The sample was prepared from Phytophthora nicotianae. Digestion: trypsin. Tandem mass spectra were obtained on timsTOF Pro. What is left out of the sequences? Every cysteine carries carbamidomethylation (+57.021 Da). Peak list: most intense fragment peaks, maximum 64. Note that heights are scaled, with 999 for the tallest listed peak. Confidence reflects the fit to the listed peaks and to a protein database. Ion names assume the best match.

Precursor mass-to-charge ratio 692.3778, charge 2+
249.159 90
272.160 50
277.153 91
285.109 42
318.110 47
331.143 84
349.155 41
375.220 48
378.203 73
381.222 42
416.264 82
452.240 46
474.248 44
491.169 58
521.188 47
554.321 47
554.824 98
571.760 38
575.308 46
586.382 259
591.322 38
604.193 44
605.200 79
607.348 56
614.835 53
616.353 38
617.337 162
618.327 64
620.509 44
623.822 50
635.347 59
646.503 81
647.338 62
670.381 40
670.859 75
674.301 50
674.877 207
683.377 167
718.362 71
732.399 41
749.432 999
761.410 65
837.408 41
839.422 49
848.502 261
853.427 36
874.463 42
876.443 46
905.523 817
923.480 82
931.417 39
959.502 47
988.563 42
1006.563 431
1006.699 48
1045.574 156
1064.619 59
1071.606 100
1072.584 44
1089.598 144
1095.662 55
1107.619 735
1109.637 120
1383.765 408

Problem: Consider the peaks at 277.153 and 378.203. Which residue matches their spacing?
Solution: The gap comes to 101.050. The residue that fits is threonine (T), residue mass 101.048.

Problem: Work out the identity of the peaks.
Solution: a(2) = 249.159, b(2) = 277.153, y(6)(2+) = 375.220, b(3) = 378.203, y(3) = 416.264, a(6) = 607.348, b(6)-H2O = 617.337, b(6) = 635.347, parent-H2O(2+) = 683.377, y(6)-NH3 = 732.399, y(6) = 749.432, y(7) = 848.502, y(8) = 905.523, y(9)-H2O = 988.563, y(9) = 1006.563, y(10) = 1107.619, parent = 1383.765

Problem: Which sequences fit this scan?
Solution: {"LYTTGVYGIQIR": "90%"}

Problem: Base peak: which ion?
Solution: m/z 749.432, ion y(6), the last 6 residues (YGIQIR), charge 1+.

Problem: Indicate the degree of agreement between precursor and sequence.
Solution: m/z calculated: 692.3852. Resulting error: -10.7 ppm.

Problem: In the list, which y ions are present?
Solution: y3, y6, y7, y8, y9 and y10.

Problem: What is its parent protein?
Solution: Myosin motor domain-containing protein (L916_09331, W2J0K3), residues 1088 to 1099 (not unique: other genes encoding it, 2).